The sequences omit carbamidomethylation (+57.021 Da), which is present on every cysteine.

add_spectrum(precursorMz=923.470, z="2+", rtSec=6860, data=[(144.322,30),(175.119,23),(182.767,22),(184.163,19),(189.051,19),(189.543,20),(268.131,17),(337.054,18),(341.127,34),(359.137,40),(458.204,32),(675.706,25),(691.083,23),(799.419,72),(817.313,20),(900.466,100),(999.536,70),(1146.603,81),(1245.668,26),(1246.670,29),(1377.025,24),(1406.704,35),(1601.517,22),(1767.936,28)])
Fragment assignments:
  175.119 y1
  341.127 internal-PTC-18
  359.137 internal-PTC
  458.204 internal-PTCV
  799.419 y7
  900.466 y8
  999.536 y9
  1146.603 y10
  1245.668 y11
  1246.670 y11 isotope
Candidate: LEPTCVFVTPAGNWVR
Estimated confidence: 0.90
Also possible: n/a
Molecular formula: C84H128N22O23S | Calculated mass: 1844.9243 Da | Observed mass: 1844.925 Da | Residues the ladder does not order: L1-C5, P10-V15

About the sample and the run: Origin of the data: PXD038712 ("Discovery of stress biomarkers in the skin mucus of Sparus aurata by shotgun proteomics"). The sample under study is from Sparus aurata. Sample conditions: material: skin mucus; treatment: hypoxia. Enzyme used for proteolysis: trypsin. Note that the instrument was Q Exactive.